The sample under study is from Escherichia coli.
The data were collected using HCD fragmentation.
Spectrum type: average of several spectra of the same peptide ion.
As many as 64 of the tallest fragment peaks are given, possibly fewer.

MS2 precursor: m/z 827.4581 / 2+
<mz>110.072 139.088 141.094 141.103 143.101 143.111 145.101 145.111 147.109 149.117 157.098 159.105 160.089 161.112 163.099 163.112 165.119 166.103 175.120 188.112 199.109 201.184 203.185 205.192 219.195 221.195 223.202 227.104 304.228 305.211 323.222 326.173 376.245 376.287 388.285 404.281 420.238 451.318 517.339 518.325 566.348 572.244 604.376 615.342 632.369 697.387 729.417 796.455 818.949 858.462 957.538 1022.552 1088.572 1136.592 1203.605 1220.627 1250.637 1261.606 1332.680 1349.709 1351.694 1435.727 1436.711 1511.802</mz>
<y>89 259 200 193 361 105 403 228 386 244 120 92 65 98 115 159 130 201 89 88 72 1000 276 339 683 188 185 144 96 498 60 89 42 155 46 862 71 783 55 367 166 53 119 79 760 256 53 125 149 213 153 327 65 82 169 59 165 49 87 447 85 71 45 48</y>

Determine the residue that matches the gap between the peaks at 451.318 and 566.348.
gap=115.030; residue=aspartate (D); residue mass=115.027

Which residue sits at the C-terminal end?
Lysine (K)

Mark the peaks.
404.281 -> b1, 451.318 -> y1, 632.369 -> b3, 305.211 -> tag ion, 518.325 -> b2, 1022.552 -> y6, 697.387 -> y3, 858.462 -> b5, 1203.605 -> b8, 566.348 -> y2, 1250.637 -> y8, 376.287 -> a1, 957.538 -> b6, 818.949 -> parent-NH3^2, 796.455 -> y4, 604.376 -> a3, 326.173 -> int. PEV, 1136.592 -> y7, 615.342 -> b3-NH3, 1088.572 -> b7, 729.417 -> b4, 572.244 -> int. PEVMD

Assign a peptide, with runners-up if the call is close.
[iTRAQ8plex]-VNNPEVMDK[iTRAQ8plex]
Estimated probability: 99%
Alternatives: none

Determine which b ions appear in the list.
b1, b2, b3, b4, b5, b6, b7 and b8.

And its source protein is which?
Thiosulfate-binding protein (cysP, P16700), residues 287 to 295.

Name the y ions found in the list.
y1, y2, y3, y4, y6, y7 and y8.